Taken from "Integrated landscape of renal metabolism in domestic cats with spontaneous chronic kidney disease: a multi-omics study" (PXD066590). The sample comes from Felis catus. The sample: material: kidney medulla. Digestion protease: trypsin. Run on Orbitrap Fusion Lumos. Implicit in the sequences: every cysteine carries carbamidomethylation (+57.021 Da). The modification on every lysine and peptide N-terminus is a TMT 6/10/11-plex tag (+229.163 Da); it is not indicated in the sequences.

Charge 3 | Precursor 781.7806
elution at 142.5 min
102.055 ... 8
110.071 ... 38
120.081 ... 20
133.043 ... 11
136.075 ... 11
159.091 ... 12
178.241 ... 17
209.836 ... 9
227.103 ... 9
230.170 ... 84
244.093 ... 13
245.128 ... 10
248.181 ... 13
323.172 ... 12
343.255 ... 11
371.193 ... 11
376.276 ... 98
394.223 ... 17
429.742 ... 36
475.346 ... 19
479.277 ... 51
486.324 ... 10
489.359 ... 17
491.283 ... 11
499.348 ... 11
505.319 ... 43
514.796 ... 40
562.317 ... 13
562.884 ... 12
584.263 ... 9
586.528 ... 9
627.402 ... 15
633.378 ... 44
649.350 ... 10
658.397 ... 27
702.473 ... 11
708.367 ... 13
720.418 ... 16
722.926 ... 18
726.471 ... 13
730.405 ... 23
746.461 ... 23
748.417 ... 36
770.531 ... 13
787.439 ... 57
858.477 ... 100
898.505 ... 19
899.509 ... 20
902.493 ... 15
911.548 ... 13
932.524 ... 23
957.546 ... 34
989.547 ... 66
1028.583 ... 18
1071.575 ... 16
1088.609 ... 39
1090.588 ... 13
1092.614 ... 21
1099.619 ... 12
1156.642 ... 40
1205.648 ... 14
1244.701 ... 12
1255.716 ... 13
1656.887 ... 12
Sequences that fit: {"LSVEEAVAAGVVGGEIQEK": "very high"}
Formula: C97[13C]8H177N23[15N]2O34 | Monoisotopic mass: 2342.3099 Da | Explained intensity: 54% | Cleavages seen: 15 of 18 | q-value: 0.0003 | Organism: Felis catus | Measured neutral mass: 2342.320 Da | Order not fixed by the main ion series: S2-E4, G14-E15
Peak annotations: 858.477: b6 | 376.276: y1 | 230.170: whole tag | 989.547: y7 | 787.439: b5 | 633.378: y3 | 505.319: y2 | 1156.642: b10 | 1088.609: y8 | 429.742: y5-17^2+ | 957.546: b7 | 658.397: b4 | 746.461: y4 | 932.524: y6 | 1028.583: b8 | 244.093: GGE internal | 1255.716: b11 | 1099.619: b9 | 1244.701: y10 | 371.193: EIQ internal | 343.255: b1 | 102.055: immonium E